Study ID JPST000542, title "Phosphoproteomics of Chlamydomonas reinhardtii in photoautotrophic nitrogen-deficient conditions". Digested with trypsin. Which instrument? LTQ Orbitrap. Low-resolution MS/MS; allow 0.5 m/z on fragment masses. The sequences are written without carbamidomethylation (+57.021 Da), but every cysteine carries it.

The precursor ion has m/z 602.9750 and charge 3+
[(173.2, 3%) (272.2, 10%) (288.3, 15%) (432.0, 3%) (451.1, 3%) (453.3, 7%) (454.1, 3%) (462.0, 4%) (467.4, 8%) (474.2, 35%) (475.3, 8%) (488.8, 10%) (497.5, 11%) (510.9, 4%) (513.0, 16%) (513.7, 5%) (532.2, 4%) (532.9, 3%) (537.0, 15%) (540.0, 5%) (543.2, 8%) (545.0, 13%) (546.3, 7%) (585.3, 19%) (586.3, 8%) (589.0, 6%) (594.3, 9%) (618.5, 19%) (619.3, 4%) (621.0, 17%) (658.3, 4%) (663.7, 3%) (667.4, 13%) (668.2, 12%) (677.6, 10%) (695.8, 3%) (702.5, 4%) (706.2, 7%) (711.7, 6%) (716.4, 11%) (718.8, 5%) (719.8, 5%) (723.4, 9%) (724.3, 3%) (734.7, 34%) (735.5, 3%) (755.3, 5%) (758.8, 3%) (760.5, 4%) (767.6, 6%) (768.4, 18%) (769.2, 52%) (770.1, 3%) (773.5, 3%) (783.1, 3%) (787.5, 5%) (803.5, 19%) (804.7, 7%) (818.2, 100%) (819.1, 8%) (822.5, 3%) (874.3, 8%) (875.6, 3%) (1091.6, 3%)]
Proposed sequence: TAS(ph)GGLRPLSALEGELR [99%]
Mods: phosphorylation on S3
Molecular formula: C73H128N23O28P
Error: -0.3 ppm
Intensity explained: 64%
Bond coverage: 10 of 16
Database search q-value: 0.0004
Assignments:
[(173.2, 3%)[b2] (272.2, 10%)[unassigned] (288.3, 15%)[y2] (432.0, 3%)[unassigned] (451.1, 3%)[unassigned] (453.3, 7%)[unassigned] (454.1, 3%)[unassigned] (462.0, 4%)[b10-H3PO4^2] (467.4, 8%)[b9^2] (474.2, 35%)[y4] (475.3, 8%)[y4 13C] (488.8, 10%)[unassigned] (497.5, 11%)[b11-H3PO4^2] (510.9, 4%)[b10^2] (513.0, 16%)[unassigned] (513.7, 5%)[unassigned] (532.2, 4%)[unassigned] (532.9, 3%)[unassigned] (537.0, 15%)[unassigned] (540.0, 5%)[unassigned] (543.2, 8%)[y10^2] (545.0, 13%)[unassigned] (546.3, 7%)[unassigned] (585.3, 19%)[y5-H2O] (586.3, 8%)[unassigned] (589.0, 6%)[unassigned] (594.3, 9%)[b12-NH3^2 or b12-H2O^2] (618.5, 19%)[b13-H3PO4^2] (619.3, 4%)[unassigned] (621.0, 17%)[y11^2] (658.3, 4%)[unassigned] (663.7, 3%)[unassigned] (667.4, 13%)[b13^2] (668.2, 12%)[unassigned] (677.6, 10%)[y12^2] (695.8, 3%)[unassigned] (702.5, 4%)[unassigned] (706.2, 7%)[unassigned] (711.7, 6%)[b15-H3PO4^2] (716.4, 11%)[y6] (718.8, 5%)[unassigned] (719.8, 5%)[unassigned] (723.4, 9%)[b7] (724.3, 3%)[b7 13C] (734.7, 34%)[y14^2] (735.5, 3%)[unassigned] (755.3, 5%)[unassigned] (758.8, 3%)[unassigned] (760.5, 4%)[b15^2] (767.6, 6%)[unassigned] (768.4, 18%)[b16-H3PO4^2] (769.2, 52%)[y15-H3PO4^2] (770.1, 3%)[unassigned] (773.5, 3%)[unassigned] (783.1, 3%)[unassigned] (787.5, 5%)[y7] (803.5, 19%)[unassigned] (804.7, 7%)[unassigned] (818.2, 100%)[y15^2] (819.1, 8%)[unassigned] (822.5, 3%)[unassigned] (874.3, 8%)[unassigned] (875.6, 3%)[unassigned] (1091.6, 3%)[b11]]